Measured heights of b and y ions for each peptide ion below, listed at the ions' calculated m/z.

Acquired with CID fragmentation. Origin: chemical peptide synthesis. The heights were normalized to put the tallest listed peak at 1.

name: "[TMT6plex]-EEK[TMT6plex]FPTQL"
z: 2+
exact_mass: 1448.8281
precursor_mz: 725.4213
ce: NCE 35
mz: [260.160, 359.213, 458.261, 488.255, 496.794, 545.321, 595.845, 605.329, 659.874, 845.513, 962.587, 992.582, 1089.635, 1091.630, 1190.682]
intensity: [0.010, 0.100, 0.050, 0.090, 0.170, 0.060, 0.250, 0.050, 1.000, 0.080, 0.090, 0.160, 0.010, 0.150, 0.030]
assignment: ["y2", "b1", "y4", "b2", "b4(2+)", "b5(2+)", "b6(2+)", "y5", "b7(2+)", "b3", "y6", "b4", "b5", "y7", "b6"]

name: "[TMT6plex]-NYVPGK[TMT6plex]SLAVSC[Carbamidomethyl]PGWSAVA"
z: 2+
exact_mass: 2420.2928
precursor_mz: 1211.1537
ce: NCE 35
mz: [344.213, 507.276, 606.345, 687.346, 694.919, 703.398, 744.453, 760.419, 787.969, 831.448, 847.377, 859.958, 867.984, 908.485, 916.511, 934.409, 945.021, 1033.477, 1038.061, 1039.551, 1081.577, 1104.514, 1117.677, 1166.630, 1317.793, 1388.830, 1487.899, 1574.931, 1718.910, 1734.961, 1815.963, 1915.031]
intensity: [0.020, 0.190, 0.310, 0.150, 0.040, 0.020, 0.130, 0.020, 0.030, 0.020, 0.060, 0.060, 0.160, 0.030, 0.020, 0.030, 0.100, 0.020, 0.420, 0.090, 0.370, 0.060, 0.630, 1.000, 0.080, 0.120, 0.210, 0.100, 0.020, 0.110, 0.220, 0.020]
assignment: ["b1", "b2", "b3", "y7", "b9(2+)", "b4", "b10(2+)", "b5", "b11(2+)", "y14(2+)", "y8", "y15(2+)", "b12(2+)", "y16(2+)", "b13(2+)", "y9", "b14(2+)", "y10", "b15(2+)", "y18(2+)", "b16(2+)", "y11", "b6", "b18(2+)", "b8", "b9", "b10", "b11", "y15", "b12", "y16", "y17"]

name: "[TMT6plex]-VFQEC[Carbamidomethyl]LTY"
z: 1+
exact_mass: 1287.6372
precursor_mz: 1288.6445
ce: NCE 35
mz: [476.307, 604.366, 733.408, 893.439, 960.413, 1006.523, 1107.571]
intensity: [0.110, 0.230, 0.440, 0.760, 0.030, 0.870, 1.000]
assignment: ["b2", "b3", "b4", "b5", "y7", "b6", "b7"]

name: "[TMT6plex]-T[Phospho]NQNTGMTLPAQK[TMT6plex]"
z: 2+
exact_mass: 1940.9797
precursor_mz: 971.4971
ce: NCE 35
mz: [376.276, 411.184, 504.334, 525.227, 575.371, 653.286, 672.424, 709.387, 767.329, 785.508, 868.376, 886.556, 925.398, 1017.596, 1056.438, 1074.618, 1157.486, 1175.666, 1270.570, 1289.708, 1417.767, 1438.660, 1531.810, 1566.719]
intensity: [0.140, 0.100, 0.090, 0.020, 0.040, 0.060, 1.000, 0.010, 0.080, 0.190, 0.040, 0.170, 0.070, 0.050, 0.110, 0.140, 0.040, 0.080, 0.110, 0.070, 0.020, 0.020, 0.170, 0.030]
assignment: ["y1", "b1", "y2", "b2", "y3", "b3", "y4", "y11(2+)", "b4", "y5", "b5", "y6", "b6", "y7", "b7", "y8", "b8", "y9", "b9", "y10", "y11", "b11", "y12", "b12"]